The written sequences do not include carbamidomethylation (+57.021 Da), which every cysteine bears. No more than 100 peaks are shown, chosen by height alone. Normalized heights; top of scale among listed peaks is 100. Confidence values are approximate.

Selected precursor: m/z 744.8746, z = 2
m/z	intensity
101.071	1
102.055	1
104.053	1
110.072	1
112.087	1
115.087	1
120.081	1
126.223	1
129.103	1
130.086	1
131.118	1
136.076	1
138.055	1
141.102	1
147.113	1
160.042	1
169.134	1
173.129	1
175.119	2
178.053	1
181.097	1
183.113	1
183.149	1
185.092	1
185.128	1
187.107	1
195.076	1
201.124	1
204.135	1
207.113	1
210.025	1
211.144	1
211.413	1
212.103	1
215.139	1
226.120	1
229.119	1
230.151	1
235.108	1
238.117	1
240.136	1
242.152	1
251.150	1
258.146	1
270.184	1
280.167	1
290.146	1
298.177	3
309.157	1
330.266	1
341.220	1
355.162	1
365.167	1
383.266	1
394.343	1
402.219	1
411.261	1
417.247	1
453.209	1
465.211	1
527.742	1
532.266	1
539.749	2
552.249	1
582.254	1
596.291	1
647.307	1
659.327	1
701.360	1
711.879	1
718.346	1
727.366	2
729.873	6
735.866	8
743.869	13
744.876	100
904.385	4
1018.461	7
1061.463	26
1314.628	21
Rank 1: SPLIPNREEYDR [confident, 99%]
Elemental formula: C64H101N19O22; Matched intensity: 79%; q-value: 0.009; Protein match: Acetyl-coenzyme A synthetase (PPAR00522_LOCUS11893, A0A6U0VSC6); Protein positions: 26-37; Observed mass: 1487.735 Da; Stretches of unproven order: P5-E8
Peak identities:
- 744.876: parent++
- 1061.463: y8-NH3
- 1314.628: b11
- 735.866: parent-H2O++
- 298.177: b3
- 175.119: y1
- 539.749: y8++
- 701.360: y11++
- 453.209: y3
- 596.291: y9++
- 582.254: y4
- 185.092: b2
- 411.261: b4
- 383.266: a4
- 280.167: b3-H2O
- 290.146: y2
- 212.103: int. PN
- 211.144: int. PL
- 136.076: immonium Y
- 183.149: int. PL-CO
- 270.184: a3
- 112.087: immonium R-NH3
- 102.055: immonium E

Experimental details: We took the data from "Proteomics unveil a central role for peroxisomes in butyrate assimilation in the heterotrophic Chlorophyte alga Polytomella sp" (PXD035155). The sample derives from Polytomella sp. SAG 198.80. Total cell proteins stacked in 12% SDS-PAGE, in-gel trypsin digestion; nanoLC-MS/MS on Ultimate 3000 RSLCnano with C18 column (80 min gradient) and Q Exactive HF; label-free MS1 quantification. Conditions of this sample: strain: SAG 198.80; material: cells; medium: HAP medium with acetate (1 gC/L); time: exponential growth phase. Enzymatic digestion was performed using trypsin. The instrument in this experiment was Q Exactive HF.